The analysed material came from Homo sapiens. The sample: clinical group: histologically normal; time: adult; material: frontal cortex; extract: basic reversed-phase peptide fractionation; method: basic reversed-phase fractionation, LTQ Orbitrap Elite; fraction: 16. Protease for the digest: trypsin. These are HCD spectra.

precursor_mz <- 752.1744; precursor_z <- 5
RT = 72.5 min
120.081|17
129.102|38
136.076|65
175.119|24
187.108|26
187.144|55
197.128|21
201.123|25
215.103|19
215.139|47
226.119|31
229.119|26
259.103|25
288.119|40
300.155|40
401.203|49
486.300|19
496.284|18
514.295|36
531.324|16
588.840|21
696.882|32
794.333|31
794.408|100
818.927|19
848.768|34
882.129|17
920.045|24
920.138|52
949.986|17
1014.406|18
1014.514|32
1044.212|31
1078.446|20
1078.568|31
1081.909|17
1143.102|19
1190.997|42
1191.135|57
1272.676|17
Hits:
1) ITADLLSNGIDVYPQKEFDEDSEDRLVNEKFR isolated at M+1 - low
Marked peaks: [(120.081, "Imm-F"), (136.076, "Imm-Y"), (175.119, "y1"), (187.144, "a2"), (197.128, "b2-H2O"), (215.139, "b2"), (259.103, "SNG internal"), (288.119, "TAD internal"), (300.155, "ADL internal"), (401.203, "b4")]